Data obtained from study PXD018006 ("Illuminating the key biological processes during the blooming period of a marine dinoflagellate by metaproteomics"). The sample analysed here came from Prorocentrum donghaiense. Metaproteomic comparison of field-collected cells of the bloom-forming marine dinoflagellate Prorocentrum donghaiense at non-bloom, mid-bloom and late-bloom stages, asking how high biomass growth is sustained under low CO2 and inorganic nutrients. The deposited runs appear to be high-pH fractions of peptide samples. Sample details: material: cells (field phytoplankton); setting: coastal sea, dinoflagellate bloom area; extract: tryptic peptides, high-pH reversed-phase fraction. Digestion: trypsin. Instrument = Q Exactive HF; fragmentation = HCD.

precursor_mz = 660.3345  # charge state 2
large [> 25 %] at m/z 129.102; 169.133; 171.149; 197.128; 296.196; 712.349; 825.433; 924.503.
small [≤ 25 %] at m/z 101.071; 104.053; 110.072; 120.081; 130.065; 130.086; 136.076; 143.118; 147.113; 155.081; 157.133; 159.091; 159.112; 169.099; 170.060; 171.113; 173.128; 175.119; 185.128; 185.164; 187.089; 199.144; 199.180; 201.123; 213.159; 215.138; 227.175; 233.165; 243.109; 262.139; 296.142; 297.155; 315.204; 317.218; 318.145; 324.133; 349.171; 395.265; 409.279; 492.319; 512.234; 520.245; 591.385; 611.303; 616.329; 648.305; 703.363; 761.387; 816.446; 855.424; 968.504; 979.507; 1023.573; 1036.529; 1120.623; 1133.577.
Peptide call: WPGYLSPSDGIK [0.90]
Elemental formula: C62H90N14O18
Error: -1.0 ppm
Matched intensity: 16%
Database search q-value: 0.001
Observed mass: 1318.654 Da
Residues whose order the peaks leave open: P7-D9, G10-I11
Fragment annotation: 147.11 y1, 317.22 y3, 616.33 y6, 703.36 y7, 816.45 y8, 979.51 y9, 1036.53 y10, 1133.58 y11, 129.10 y1-H2O, 130.09 y1-NH3, 136.08 Y immonium, 159.09 W immonium